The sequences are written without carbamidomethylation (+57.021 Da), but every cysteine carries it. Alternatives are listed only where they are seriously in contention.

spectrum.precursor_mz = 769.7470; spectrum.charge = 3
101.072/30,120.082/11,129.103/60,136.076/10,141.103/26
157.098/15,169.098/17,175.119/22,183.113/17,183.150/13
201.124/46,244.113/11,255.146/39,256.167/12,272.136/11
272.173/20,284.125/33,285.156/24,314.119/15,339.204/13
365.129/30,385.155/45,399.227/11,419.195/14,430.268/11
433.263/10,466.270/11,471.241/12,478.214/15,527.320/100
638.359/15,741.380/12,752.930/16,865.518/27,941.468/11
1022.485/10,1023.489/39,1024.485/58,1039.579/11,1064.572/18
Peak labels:
430.268 → y4
527.320 → y5 +P
865.518 → y8 +PIQ
433.263 → y8++
1039.579 → y10 +SS
752.930 → y15++
129.103 → y1-H2O
638.359 → y6-NH3
201.124 → a2
284.125 → int PAD
339.204 → int PIQ
466.270 → int PPTAV
101.072 → imm(Q)
136.076 → imm(Y)
Sequence: EVPADYKPPTAVSSPIQPPVSK [0.60]

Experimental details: The specimen is from Neurospora crassa. Sample details: strain: FGSC 2489; genotype: wild type; medium: Vogel's salts, pre-grown on 2% sucrose; treatment: D-xylose; dose: 2 mM; time: 2 minute. Proteins were proteolysed with trypsin. Mass spectrometer: Q Exactive.